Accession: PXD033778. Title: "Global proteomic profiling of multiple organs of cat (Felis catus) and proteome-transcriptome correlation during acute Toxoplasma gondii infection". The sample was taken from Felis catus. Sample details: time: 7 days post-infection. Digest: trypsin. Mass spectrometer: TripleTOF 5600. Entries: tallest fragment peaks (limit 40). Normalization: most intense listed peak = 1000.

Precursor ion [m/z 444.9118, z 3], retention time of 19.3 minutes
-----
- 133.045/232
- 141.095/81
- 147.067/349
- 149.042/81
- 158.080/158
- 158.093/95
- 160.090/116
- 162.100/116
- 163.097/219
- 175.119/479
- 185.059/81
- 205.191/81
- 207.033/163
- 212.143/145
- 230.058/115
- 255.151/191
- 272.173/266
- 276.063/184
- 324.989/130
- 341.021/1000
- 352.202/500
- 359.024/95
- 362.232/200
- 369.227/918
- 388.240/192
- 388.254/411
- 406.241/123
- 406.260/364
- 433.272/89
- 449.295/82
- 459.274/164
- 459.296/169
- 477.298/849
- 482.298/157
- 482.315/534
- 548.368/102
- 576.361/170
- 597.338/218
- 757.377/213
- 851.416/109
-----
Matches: {"[iTRAQ8plex]-TAVC[Carbamidomethyl]DIPPR": "99%"}
Modified residues: an iTRAQ 8-plex tag on the N-terminus and carbamidomethylation on C4
Formula: C50[13C]7H97N16[15N]O17S
Monoisotopic mass: 1331.7174 Da
Explained intensity: 55%
Cleavages seen: 8 of 8
Precursor neutral mass: 1331.714 Da
Residues whose order the peaks leave open: none
Peaks accounted for: 175.119 = y_1 | 272.173 = y_2 | 369.227 = y_3 | 482.315 = y_4 | 597.338 = y_5 | 757.377 = y_6 | 406.260 = b_1 | 477.298 = b_2 | 576.361 = b_3 | 851.416 = b_5 | 158.093 = y_1-NH3 | 352.202 = y_3-NH3 | 459.296 = b_2-H2O | 449.295 = a_2 | 548.368 = a_3 | 276.063 = internal C[Carbamidomethyl]D | 133.045 = immonium C(cam)